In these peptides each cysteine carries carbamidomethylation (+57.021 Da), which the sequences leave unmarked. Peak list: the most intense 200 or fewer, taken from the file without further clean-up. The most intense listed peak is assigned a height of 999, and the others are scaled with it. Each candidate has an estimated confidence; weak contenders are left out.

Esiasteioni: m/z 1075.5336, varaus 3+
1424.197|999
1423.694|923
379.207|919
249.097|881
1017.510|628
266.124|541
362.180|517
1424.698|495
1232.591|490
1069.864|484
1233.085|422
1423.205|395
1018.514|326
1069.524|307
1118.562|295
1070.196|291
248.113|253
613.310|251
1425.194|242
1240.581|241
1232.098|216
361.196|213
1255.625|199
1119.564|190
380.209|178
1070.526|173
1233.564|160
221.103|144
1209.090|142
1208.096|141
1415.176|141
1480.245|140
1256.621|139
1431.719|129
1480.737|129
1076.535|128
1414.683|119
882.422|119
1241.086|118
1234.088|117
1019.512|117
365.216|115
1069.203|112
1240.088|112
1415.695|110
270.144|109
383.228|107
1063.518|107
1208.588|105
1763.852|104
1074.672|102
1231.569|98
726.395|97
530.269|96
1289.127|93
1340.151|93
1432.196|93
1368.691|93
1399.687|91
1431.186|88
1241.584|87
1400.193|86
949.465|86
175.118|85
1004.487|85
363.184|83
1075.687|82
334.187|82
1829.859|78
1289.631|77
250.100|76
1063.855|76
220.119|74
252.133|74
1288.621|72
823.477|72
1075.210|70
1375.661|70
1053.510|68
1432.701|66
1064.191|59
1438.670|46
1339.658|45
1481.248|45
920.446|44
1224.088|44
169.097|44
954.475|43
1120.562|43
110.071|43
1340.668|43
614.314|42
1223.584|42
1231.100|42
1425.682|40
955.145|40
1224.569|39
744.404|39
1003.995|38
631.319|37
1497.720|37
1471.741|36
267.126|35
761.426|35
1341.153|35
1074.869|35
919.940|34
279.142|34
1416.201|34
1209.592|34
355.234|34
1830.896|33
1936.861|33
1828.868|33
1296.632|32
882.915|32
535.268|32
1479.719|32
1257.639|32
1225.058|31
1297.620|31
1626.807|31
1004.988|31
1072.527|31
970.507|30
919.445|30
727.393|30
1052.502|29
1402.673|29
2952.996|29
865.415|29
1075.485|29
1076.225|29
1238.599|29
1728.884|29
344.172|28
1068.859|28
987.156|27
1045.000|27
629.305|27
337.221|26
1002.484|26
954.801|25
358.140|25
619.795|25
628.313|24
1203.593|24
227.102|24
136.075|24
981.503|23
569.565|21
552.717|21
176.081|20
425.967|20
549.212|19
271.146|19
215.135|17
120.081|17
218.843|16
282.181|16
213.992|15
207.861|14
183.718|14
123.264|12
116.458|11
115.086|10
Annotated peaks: y1 (175.118), y8 (920.446), y9 (1017.510), y11 (1255.625), y11^2 (628.313), y12 (1368.691), y13 (1497.720), y14 (1626.807), y17^2 (1004.487), y21^2 (1232.591), y23^2 (1339.658), y25^2 (1423.694), y25^3 (949.465), y26^2 (1480.245), y26^3 (987.156), b2 (266.124), b3 (379.207), b7 (761.426), b10 (1118.562), b21^2 (1203.593), y11-17 (1238.599), y11-17^2 (619.795), y13-18 (1479.719), y21-18^2 (1223.584), y25-18^2 (1414.683), y26-17^2 (1471.741), b2-18 (248.113), b2-17 (249.097), b3-18 (361.196), b3-17 (362.180), b5-17 (530.269), b6-17 (631.319), b7-17 (744.404), b9-17 (970.507), b18-18^2 (1045.000), prec-18^3 (1069.524), internal PA (169.097), internal PE (227.102), internal PAT-18 (252.133), internal PAT (270.144), internal LPA (282.181), internal PEM (358.140), internal LPAT (383.228), immonium H (110.071), immonium F (120.081), immonium Y (136.075), b2-17 iso1 (250.100), b2 iso1 (267.126), internal PAT iso1 (271.146), b3-17 iso1 (363.184), b3 iso1 (380.209), y17^2 iso1 (1004.988), y9 iso1 (1018.514), y9 iso2 (1019.512), prec-18^3 iso1 (1069.864), prec-18^3 iso2 (1070.196), prec-18^3 iso3 (1070.526), b10 iso1 (1119.564), b10 iso2 (1120.562), y21-18^2 iso1 (1224.088), y21^2 iso1 (1233.085), y11 iso1 (1256.621), y23^2 iso1 (1340.151), y25-18^2 iso1 (1415.176), y25^2 iso1 (1424.197), y25^2 iso2 (1424.698), y25^2 iso3 (1425.194), y26^2 iso1 (1480.737), y26^2 iso2 (1481.248)
Assignment: QHLPATLPEMVAFYQ(+0.98)ELHTPTQGQTMVR [90%]; QHLPATLPEMVAFYQELHTPTQGQTMVR as its M+1 isotope [5%]
Deamidation and a 13C precursor both add about 1 Da.
Mods: deamidation on Q15
Backbone bonds with an ion: 14 of 27
From protein: UNC5C-like protein (UNC5CL, Q8IV45)
Protein's organism: Homo sapiens
Observed mass: 3223.579 Da

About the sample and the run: The sample was prepared from Homo sapiens. Proteins were subjected to digestion with trypsin. Precursors were fragmented using HCD.